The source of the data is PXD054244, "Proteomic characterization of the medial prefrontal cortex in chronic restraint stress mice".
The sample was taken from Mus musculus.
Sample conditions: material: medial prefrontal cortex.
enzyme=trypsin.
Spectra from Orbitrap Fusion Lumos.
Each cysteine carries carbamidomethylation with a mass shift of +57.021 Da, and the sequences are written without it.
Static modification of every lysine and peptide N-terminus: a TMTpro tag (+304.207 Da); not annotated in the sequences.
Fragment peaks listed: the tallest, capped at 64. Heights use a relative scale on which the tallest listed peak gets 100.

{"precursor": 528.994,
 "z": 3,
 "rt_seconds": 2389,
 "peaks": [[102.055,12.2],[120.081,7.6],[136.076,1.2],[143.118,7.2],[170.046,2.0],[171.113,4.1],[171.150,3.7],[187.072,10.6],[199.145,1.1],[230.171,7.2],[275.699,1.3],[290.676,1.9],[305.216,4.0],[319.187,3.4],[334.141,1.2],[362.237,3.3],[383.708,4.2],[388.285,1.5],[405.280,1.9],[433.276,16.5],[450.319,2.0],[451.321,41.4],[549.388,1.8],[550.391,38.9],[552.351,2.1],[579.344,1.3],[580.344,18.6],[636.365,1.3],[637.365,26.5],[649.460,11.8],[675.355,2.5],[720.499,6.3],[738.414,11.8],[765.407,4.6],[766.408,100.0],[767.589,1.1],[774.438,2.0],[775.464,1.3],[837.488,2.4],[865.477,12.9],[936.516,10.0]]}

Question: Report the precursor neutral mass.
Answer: 1583.960 Da [(m/z − 1.00728) × 3].

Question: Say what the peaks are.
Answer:
  766.41 b5
  451.32 y1
  550.39 y2
  637.37 b4
  580.34 b3
  433.28 b2
  865.48 b6
  102.06 imm. E
  649.46 y3
  738.41 a5
  187.07 int. GE
  936.52 b7
  120.08 imm. F
  143.12 int. VA-CO
  720.50 y4
  171.11 int. VA
  305.22 tag ion
  171.15 int. VV-CO
  362.24 b1
  552.35 a3
  405.28 a2
  275.70 y2 2+
  334.14 int. FGE
  199.15 int. VV

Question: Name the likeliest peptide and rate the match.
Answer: {"GAFGEVAVVK": "99%"}

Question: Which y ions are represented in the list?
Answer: y1, y2, y3 and y4.

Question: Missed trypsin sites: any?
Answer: None were missed.